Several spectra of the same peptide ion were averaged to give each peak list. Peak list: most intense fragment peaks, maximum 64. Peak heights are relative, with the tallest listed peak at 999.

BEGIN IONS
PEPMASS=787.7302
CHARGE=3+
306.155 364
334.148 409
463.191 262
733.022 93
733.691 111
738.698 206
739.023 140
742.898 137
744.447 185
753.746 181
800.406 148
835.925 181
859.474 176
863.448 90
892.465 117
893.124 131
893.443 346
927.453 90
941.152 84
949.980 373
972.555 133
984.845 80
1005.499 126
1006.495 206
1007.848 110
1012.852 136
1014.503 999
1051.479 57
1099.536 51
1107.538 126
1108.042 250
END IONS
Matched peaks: 744.447 [y6] | 859.474 [y7 +D] | 972.555 [y8 +I] | 742.898 [y12^2+] | 800.406 [y13^2+ +D] | 835.925 [y14^2+ +A] | 893.443 [y15^2+ +D] | 949.980 [y16^2+ +L] | 1014.503 [y17^2+ +E] | 1107.538 [y18^2+ +W] | 738.698 [y18^3+] | 334.148 [b2 +FW] | 463.191 [b3 +E] | 1051.479 [b17^2+] | 1005.499 [y17-H2O^2+] | 306.155 [a2] | 739.023 [y18^3+ iso1] | 1108.042 [y18^2+ iso1]
First choice: FWELDADHDFLIDKENLIK
Confidence in the match: 99%
Formula: C110H161N25O33
Theoretical neutral mass: 2360.1689 Da
Backbone bonds with an ion: 11 of 18

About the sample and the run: The sample material stems from Zea mays. Fragmented by CID.